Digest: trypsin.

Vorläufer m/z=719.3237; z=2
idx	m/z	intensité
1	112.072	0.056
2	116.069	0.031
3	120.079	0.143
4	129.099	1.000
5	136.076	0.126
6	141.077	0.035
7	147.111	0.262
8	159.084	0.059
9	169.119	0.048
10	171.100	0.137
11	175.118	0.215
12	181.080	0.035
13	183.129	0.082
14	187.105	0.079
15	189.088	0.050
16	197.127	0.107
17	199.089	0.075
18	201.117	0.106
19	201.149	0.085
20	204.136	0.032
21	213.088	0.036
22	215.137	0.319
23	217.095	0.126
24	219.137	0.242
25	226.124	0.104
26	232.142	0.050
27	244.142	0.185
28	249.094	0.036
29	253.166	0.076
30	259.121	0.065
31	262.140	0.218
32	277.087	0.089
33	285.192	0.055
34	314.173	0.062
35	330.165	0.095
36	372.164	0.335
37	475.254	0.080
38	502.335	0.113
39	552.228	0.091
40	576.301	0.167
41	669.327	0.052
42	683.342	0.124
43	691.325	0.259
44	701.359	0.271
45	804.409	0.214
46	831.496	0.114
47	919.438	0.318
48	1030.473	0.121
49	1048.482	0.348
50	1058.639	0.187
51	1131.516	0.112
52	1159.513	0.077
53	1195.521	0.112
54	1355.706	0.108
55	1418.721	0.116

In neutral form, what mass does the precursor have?
Multiplying (m/z − 1.00728) by 2 gives a neutral mass of 1436.633 Da.

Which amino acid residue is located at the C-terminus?
It is lysine (K).

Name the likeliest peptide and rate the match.
* EIM(ox)EDLDTNVDK | 99%

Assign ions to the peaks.
147.111 [y1], 215.137 [a2], 262.140 [y2], 330.165 [int LDT], 372.164 [b3-H2O], 475.254 [y4], 576.301 [y5], 691.325 [y6], 804.409 [y7], 919.438 [y8], 1030.473 [y9-H2O], 1048.482 [y9], 1131.516 [y10-CH4SO], 1195.521 [y10]

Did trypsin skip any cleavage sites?
Zero.